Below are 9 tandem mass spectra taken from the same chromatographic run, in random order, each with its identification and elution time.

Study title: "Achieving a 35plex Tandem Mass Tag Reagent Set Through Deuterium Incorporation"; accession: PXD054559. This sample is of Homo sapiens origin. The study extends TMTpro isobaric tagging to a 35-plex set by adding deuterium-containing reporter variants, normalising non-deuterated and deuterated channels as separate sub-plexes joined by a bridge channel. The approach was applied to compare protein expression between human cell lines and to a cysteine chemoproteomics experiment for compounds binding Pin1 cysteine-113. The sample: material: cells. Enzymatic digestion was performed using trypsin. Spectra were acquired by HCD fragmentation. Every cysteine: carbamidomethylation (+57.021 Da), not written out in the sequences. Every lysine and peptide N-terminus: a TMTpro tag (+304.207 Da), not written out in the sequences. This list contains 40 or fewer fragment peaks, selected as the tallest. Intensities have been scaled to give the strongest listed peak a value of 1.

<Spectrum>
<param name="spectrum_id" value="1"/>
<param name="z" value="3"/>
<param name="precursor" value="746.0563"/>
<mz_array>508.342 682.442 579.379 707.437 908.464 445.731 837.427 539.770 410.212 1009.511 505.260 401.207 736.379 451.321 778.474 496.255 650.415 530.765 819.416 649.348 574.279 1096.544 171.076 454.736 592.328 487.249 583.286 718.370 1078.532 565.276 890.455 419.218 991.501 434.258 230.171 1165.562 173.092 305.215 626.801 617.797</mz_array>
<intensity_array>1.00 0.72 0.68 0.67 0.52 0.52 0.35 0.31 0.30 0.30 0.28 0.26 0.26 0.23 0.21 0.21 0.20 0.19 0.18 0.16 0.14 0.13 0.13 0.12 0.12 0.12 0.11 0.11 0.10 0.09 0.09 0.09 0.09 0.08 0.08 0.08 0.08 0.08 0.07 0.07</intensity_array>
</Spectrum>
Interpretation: EGTGSTATSSSSTAGAAGK
Est. probability: 99%
Fragment annotation: y1 451.321, y2 508.342, y3 579.379, y4 650.415, y5 707.437, y6 778.474, b1 434.258, b3 592.328, b4 649.348, b5 736.379, b6 837.427, b7 908.464, b8 1009.511, b9 1096.544, b5-H2O 718.370, b6-H2O 819.416, b7-H2O 890.455, b8-H2O 991.501, b9-H2O 1078.532, b10-H2O 1165.562, int(TA) 173.092, tag ion 305.215
Retention time: 13.4 min

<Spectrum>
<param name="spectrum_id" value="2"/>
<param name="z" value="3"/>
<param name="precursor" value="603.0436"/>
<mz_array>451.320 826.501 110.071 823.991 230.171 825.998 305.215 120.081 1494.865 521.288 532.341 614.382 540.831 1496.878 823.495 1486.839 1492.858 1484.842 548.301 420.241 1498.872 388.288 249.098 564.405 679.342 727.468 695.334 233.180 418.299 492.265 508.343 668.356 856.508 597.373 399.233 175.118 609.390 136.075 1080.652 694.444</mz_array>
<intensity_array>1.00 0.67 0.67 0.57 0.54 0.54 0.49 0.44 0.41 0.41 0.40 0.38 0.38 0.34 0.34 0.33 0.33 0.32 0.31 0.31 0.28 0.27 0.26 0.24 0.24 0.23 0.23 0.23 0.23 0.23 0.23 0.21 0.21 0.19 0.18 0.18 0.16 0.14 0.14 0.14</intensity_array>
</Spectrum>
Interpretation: DKVEIYK
Est. probability: 99%
Fragment annotation: y1 451.320, y2 614.382, y3 727.468, y4 856.508, y6(2+) 694.444, b1 420.241, b4 1080.652, b4(2+) 540.831, b5(2+) 597.373, imm. Y 136.075, tag ion 305.215
Retention time: 38.9 min

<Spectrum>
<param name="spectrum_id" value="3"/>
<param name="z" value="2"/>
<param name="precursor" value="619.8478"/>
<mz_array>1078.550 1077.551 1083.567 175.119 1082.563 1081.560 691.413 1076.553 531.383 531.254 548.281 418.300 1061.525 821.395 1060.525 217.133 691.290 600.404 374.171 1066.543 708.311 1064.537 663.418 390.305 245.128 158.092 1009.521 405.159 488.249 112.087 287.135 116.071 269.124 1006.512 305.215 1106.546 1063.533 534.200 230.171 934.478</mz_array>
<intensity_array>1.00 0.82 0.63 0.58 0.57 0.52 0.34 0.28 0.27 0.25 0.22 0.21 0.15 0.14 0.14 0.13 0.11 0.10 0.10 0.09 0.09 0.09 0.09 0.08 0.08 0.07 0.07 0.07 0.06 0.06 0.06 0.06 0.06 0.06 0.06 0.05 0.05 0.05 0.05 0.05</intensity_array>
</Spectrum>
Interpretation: LLCPFER
Est. probability: 95%
Fragment annotation: y1 175.119, y4 548.281, y5 708.311, y6 821.395, b1 418.300, b2 531.383, b3 691.413, y1-NH3 158.092, y2-NH3 287.135, y4-NH3 531.254, y5-NH3 691.290, a1 390.305, a3 663.418, int(PFE) 374.171, int(CPF) 405.159, int(CPFE) 534.200, imm. R-NH3 112.087, tag ion 305.215
Retention time: 57.7 min

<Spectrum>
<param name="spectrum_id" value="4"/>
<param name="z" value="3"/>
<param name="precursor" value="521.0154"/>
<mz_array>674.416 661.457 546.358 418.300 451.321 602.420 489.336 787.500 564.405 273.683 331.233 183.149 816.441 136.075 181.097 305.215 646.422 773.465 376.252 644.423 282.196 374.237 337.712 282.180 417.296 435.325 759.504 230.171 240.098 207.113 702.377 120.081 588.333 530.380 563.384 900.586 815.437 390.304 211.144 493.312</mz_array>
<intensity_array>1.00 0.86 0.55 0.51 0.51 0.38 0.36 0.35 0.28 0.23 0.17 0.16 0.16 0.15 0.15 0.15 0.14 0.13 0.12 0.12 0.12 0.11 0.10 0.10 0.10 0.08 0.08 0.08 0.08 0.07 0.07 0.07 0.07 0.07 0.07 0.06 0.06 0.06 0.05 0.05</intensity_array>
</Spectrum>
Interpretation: LQQLLPLK
Est. probability: 99%
Fragment annotation: y1 451.321, y2 564.405, y3 661.457, y3(2+) 331.233, b1 418.300, b2 546.358, b3 674.416, b4 787.500, b5 900.586, a1 390.304, a3 646.422, a4 759.504, int(LP-CO) 183.149, int(LP) 211.144, tag ion 305.215
Retention time: 84.7 min

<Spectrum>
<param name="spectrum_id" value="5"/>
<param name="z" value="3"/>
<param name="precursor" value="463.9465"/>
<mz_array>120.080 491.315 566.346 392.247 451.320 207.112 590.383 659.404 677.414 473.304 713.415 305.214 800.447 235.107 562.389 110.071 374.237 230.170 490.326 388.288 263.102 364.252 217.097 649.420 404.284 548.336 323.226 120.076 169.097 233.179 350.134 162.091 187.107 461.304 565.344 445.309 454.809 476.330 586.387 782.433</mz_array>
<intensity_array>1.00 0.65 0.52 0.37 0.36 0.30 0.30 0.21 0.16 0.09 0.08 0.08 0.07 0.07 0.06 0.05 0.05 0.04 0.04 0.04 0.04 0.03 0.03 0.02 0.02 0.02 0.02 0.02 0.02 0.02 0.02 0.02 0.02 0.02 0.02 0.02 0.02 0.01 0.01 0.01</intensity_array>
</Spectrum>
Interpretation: SVVSFDK
Est. probability: 99%
Fragment annotation: y1 451.320, y2 566.346, y3 713.415, y4 800.447, b1 392.247, b2 491.315, b3 590.383, b4 677.414, y2-H2O 548.336, y4-H2O 782.433, b2-H2O 473.304, b4-H2O 659.404, a1 364.252, a3 562.389, a4 649.420, int(VS-H2O) 169.097, int(VS) 187.107, int(SF-CO) 207.112, int(SF-H2O) 217.097, int(SF) 235.107, int(FD) 263.102, int(SFD) 350.134, imm. F 120.080, tag ion 305.214
Retention time: 44.5 min

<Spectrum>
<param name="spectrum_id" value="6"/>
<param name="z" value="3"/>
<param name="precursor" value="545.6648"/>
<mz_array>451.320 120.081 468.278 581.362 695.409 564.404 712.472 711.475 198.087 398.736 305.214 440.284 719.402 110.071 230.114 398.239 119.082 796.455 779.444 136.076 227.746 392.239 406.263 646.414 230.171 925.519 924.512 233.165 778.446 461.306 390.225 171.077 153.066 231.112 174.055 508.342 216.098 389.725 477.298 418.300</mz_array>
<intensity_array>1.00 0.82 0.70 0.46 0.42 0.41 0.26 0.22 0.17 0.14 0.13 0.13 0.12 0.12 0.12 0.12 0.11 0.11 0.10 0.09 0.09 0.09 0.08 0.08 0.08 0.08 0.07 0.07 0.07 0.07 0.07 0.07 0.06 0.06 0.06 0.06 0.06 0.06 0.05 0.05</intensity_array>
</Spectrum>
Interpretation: YLNTQFIK
Est. probability: 99%
Fragment annotation: y1 451.320, y2 564.404, y3 711.475, b1 468.278, b2 581.362, b3 695.409, b4 796.455, b5 924.512, b4-H2O 778.446, a1 440.284, int(NT-H2O) 198.087, int(NT) 216.098, int(TQ) 230.114, imm. F 120.081, imm. Y 136.076, tag ion 305.214, b5+i 925.519
Retention time: 62.4 min

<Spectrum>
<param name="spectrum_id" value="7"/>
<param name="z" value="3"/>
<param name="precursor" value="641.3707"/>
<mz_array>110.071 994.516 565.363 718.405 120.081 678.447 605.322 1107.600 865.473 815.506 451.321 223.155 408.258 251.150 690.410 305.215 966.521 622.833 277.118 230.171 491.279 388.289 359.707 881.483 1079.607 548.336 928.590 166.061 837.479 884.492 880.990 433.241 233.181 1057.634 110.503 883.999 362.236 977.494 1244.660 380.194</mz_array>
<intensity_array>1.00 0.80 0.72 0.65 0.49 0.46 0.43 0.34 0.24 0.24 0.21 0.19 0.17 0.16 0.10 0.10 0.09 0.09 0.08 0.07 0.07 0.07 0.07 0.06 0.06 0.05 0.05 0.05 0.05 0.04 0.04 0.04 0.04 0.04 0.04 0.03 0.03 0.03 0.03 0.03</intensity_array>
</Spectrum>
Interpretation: GENLFEIHINK
Est. probability: 99%
Fragment annotation: y1 451.321, y2 565.363, y3 678.447, y4 815.506, y4(2+) 408.258, y5 928.590, y6 1057.634, b1 362.236, b2 491.279, b3 605.322, b4 718.405, b5 865.473, b6 994.516, b7 1107.600, b8 1244.660, b8(2+) 622.833, y2-NH3 548.336, b6-NH3 977.494, a4 690.410, a5 837.479, a6 966.521, a7 1079.607, int(IH-CO) 223.155, int(IH) 251.150, int(FE) 277.118, int(EIH) 380.194, imm. H 110.071, imm. F 120.081, tag ion 305.215
Retention time: 66.3 min

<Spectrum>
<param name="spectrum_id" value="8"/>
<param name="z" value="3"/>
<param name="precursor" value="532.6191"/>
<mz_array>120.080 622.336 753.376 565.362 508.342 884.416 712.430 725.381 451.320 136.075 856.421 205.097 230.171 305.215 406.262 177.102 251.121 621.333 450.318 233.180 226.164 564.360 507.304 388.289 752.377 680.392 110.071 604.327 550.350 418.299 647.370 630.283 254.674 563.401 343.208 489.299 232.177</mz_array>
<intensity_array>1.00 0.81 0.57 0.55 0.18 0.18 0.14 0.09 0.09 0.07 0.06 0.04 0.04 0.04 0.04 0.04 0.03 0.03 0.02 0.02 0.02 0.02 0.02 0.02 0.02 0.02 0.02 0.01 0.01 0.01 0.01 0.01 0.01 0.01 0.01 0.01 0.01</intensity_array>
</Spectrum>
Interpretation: TTDMMFGGK
Est. probability: 99%
Fragment annotation: y1 451.320, y1(2+) 226.164, y2 508.342, y2(2+) 254.674, y3 565.362, y4 712.430, b1 406.262, b3 622.336, b4 753.376, b5 884.416, b2-H2O 489.299, b3-H2O 604.327, a4 725.381, a5 856.421, int(FG-CO) 177.102, int(FG) 205.097, imm. F 120.080, tag ion 305.215
Retention time: 50.6 min

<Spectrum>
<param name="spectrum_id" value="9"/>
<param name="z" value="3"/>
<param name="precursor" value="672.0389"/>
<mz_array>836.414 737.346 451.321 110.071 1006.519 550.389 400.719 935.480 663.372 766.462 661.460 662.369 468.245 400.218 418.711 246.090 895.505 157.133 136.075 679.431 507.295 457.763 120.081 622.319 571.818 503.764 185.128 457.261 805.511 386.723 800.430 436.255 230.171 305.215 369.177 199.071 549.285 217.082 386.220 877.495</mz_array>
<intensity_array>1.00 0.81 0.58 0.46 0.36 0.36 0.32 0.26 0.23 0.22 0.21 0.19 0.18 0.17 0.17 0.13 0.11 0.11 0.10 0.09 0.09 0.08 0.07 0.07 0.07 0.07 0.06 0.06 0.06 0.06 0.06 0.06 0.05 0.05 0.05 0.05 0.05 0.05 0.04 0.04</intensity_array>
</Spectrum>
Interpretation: MADDVVAIESEVK
Est. probability: 99%
Fragment annotation: y1 451.321, y2 550.389, y3 679.431, y4 766.462, y5 895.505, b1 436.255, b2 507.295, b3 622.319, b4 737.346, b5 836.414, b6 935.480, b7 1006.519, y5-H2O 877.495, int(AI-CO) 157.133, int(AI) 185.128, int(ES-H2O) 199.071, int(ES) 217.082, tag ion 305.215
Retention time: 74.8 min